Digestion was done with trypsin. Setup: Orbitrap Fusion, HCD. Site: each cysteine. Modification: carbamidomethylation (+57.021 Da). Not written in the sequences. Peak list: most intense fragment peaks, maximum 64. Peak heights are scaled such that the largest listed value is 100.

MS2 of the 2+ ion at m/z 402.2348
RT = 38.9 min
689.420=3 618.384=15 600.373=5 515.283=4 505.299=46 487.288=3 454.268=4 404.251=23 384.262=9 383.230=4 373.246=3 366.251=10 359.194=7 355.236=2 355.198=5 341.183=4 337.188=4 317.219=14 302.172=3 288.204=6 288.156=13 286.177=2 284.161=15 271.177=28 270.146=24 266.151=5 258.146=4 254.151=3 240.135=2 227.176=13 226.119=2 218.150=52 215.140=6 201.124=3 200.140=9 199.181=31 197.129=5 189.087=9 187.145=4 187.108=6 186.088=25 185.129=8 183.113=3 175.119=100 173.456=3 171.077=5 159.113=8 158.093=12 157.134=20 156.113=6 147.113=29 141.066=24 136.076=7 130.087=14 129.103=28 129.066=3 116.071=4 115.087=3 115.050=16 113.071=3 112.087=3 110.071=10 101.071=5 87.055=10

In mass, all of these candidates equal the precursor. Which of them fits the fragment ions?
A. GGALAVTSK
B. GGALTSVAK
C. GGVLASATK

(B)
Totals of matched b and y ions: 6 for A, 9 for B and 3 for C.

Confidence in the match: 0.99
What each peak is:
218.150: y2+
505.299: y5+
147.113: y1+
129.103: y1-H2O+
186.088: b3+
270.146: internal TSV-H2O
404.251: y4+
115.050: b2+
284.161: internal LTS-H2O
618.384: y6+
130.087: y1-NH3+
317.219: y3+
288.156: internal TSV
158.093: a3+
87.055: a2+
200.140: y2-H2O+
359.194: internal TSVA
600.373: y6-H2O+
258.146: internal SVA
487.288: y5-H2O+
302.172: internal LTS
201.124: y2-NH3+
689.420: y7+
240.135: internal SVA-H2O
286.177: internal ALT